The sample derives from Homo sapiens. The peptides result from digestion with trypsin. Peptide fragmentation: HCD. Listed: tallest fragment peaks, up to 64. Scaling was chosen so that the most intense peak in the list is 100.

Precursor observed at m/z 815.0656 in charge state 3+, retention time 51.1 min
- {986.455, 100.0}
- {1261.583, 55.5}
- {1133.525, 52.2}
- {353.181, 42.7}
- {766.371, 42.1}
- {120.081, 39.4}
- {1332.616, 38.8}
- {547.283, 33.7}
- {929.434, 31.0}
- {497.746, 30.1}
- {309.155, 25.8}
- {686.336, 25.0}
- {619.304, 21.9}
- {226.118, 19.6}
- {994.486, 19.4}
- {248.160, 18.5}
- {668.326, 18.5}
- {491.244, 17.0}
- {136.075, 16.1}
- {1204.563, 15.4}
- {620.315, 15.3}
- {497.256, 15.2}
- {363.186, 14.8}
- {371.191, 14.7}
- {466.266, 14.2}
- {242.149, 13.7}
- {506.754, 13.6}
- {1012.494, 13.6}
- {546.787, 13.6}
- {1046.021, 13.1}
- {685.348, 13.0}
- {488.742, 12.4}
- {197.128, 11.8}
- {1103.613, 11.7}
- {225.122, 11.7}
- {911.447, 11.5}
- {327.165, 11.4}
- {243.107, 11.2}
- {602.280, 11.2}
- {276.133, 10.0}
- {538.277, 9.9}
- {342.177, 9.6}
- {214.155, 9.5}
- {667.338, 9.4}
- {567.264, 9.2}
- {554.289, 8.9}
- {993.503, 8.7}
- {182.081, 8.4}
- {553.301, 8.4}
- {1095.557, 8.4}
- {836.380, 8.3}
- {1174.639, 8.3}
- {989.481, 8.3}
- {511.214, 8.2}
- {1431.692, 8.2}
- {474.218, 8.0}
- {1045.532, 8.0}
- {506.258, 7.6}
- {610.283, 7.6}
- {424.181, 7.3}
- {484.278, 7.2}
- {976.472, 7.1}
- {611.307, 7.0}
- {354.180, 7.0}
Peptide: Q[Deamidated]LQLSDPQTVAGAFGYFQQDTK (65%); else QLQ[Deamidated]LSDPQTVAGAFGYFQQDTK (30%)
Same sequence; the site is what is uncertain.
Fragment annotation (top candidate):
- {986.455, 100.0} <y8>
- {1261.583, 55.5} <y11>
- {1133.525, 52.2} <y9>
- {353.181, 42.7} <b3-H2O>
- {766.371, 42.1} <y6>
- {120.081, 39.4} <imm F>
- {1332.616, 38.8} <y12>
- {547.283, 33.7} <?>
- {929.434, 31.0} <y7>
- {497.746, 30.1} <?>
- {309.155, 25.8} <internal PQT-H2O>
- {686.336, 25.0} <b6>
- {619.304, 21.9} <y5>
- {226.118, 19.6} <internal PQ>
- {994.486, 19.4} <b9-H2O>
- {248.160, 18.5} <y2>
- {668.326, 18.5} <b6-H2O>
- {491.244, 17.0} <y4>
- {136.075, 16.1} <imm Y>
- {1204.563, 15.4} <y10>
- {620.315, 15.3} <?>
- {497.256, 15.2} <?>
- {363.186, 14.8} <y3>
- {371.191, 14.7} <b3>
- {466.266, 14.2} <b4-H2O>
- {242.149, 13.7} <internal LQ>
- {506.754, 13.6} <?>
- {1012.494, 13.6} <b9>
- {546.787, 13.6} <?>
- {1046.021, 13.1} <?>
- {685.348, 13.0} <?>
- {488.742, 12.4} <?>
- {197.128, 11.8} <?>
- {1103.613, 11.7} <?>
- {225.122, 11.7} <b2-H2O>
- {911.447, 11.5} <b8>
- {327.165, 11.4} <internal PQT>
- {243.107, 11.2} <?>
- {602.280, 11.2} <y5-NH3>
- {276.133, 10.0} <internal FQ>
- {538.277, 9.9} <?>
- {342.177, 9.6} <?>
- {214.155, 9.5} <internal LQ-CO>
- {667.338, 9.4} <?>
- {567.264, 9.2} <y9²⁺>
- {554.289, 8.9} <internal PQTVAG>
- {993.503, 8.7} <?>
- {182.081, 8.4} <?>
- {553.301, 8.4} <b5-H2O>
- {1095.557, 8.4} <?>
- {836.380, 8.3} <?>
- {1174.639, 8.3} <?>
- {989.481, 8.3} <?>
- {511.214, 8.2} <?>
- {1431.692, 8.2} <y13>
- {474.218, 8.0} <y4-NH3>
- {1045.532, 8.0} <?>
- {506.258, 7.6} <?>
- {610.283, 7.6} <?>
- {424.181, 7.3} <?>
- {484.278, 7.2} <b4>
- {976.472, 7.1} <?>
- {611.307, 7.0} <?>
- {354.180, 7.0} <?>